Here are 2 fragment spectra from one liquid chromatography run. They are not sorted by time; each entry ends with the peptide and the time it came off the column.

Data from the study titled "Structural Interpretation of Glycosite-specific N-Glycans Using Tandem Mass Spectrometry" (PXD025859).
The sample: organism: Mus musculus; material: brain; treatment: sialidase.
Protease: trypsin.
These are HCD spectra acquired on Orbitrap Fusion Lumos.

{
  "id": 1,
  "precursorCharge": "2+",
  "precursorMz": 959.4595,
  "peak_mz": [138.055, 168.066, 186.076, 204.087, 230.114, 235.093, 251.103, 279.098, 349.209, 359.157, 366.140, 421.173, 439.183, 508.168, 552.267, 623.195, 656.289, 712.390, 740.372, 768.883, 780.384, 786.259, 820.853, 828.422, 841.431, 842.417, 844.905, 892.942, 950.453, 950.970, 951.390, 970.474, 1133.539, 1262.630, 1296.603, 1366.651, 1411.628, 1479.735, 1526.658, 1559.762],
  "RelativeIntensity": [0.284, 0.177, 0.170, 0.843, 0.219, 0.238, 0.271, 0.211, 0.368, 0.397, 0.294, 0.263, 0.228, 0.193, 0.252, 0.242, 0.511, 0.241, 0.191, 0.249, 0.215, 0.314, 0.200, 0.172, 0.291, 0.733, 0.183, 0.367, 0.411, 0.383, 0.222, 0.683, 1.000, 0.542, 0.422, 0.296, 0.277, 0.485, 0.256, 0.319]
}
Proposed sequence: TQEPAEPQKDELLGFTD 0.99
What each peak is: 230.114: b2; 235.093: y2; 359.157: b3; 421.173: y4-H2O; 439.183: y4; 552.267: y5; 656.289: b6; 740.372: b13++; 768.883: b14++; 780.384: y14++; 842.417: b15++; 844.905: y15++; 892.942: b16++; 950.453: parent-H2O++; 1262.630: y11; 1366.651: b12; 1479.735: b13; 1559.762: y14
Elution time: 67.4 minutes

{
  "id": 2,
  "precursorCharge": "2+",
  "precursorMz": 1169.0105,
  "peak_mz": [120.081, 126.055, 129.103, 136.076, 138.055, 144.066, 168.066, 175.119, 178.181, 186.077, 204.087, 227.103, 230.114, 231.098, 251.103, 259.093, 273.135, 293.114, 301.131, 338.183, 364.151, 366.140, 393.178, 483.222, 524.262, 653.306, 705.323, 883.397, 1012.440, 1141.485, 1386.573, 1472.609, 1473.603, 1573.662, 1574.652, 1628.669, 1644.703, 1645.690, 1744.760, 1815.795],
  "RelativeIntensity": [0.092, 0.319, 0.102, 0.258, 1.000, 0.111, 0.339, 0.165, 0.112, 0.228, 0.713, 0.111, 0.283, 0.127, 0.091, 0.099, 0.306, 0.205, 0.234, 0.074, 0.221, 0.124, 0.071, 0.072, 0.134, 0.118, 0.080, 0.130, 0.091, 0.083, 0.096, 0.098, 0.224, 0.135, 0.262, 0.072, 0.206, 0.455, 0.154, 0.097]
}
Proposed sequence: TQYEAVATSNMQ[+0.9840]ETEEWYR 0.98
What each peak is: 136.076: Imm-Y; 175.119: y1; 230.114: b2; 338.183: y2; 364.151: YEA internal; 393.178: b3; 524.262: y3; 653.306: y4; 883.397: y6; 1012.440: y7; 1141.485: y8; 1386.573: y10; 1473.603: y11; 1574.652: y12; 1628.669: y13-NH3; 1645.690: y13; 1744.760: y14; 1815.795: y15
Elution time: 71.2 minutes